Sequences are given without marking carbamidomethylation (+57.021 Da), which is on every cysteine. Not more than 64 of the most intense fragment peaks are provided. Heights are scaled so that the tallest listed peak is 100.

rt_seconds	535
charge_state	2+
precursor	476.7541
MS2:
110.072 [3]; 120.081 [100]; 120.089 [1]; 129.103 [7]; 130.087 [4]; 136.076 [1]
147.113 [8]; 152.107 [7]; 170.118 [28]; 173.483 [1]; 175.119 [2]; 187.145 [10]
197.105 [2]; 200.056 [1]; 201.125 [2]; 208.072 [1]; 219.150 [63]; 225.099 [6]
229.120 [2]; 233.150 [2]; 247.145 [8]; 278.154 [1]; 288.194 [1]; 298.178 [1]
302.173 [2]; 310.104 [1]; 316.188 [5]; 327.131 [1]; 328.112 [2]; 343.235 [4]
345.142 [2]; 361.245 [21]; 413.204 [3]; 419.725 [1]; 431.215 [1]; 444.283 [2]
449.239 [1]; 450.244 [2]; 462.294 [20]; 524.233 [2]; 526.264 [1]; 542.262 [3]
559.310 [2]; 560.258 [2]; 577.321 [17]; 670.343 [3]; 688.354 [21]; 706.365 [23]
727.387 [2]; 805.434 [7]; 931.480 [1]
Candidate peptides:
- FVEDTK[hydroxyisobutyryl]K, probability 90%
Modifications: hydroxyisobutyrylation on K6; Calculated mass: 951.4913 Da; Error: +2.4 ppm; Matched intensity: 78%; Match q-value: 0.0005; From protein: Carbonyl reductase [NADPH] 1 (Cbr1, P48758); Protein's organism: Mus musculus; Measured neutral mass: 951.494 Da
Fragment assignments: immonium F = 120.08, y1-18 = 129.10, y1-17 = 130.09, y1 = 147.11, internal VE-28 = 201.13, a2 = 219.15, internal VE = 229.12, b2 = 247.15, internal TK[hydroxyisobutyryl]-28 = 288.19, internal TK[hydroxyisobutyryl]-18 = 298.18, internal TK[hydroxyisobutyryl] = 316.19, y2-18 = 343.24, y2 = 361.25, internal DTK[hydroxyisobutyryl]-18 = 413.20, internal DTK[hydroxyisobutyryl] = 431.22, y3-18 = 444.28, y3 = 462.29, y4-18 = 559.31, internal EDTK[hydroxyisobutyryl] = 560.26, y4 = 577.32, y5-18 = 688.35, y5 = 706.37, y6 = 805.43

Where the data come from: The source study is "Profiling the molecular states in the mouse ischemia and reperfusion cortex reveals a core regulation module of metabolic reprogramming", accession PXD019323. Species: Mus musculus. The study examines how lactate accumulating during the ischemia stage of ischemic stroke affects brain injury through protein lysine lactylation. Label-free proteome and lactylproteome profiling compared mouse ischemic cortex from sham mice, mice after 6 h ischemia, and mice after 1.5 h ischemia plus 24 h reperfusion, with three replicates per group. The proteins had been digested by trypsin. Acquired on Q Exactive Plus with HCD.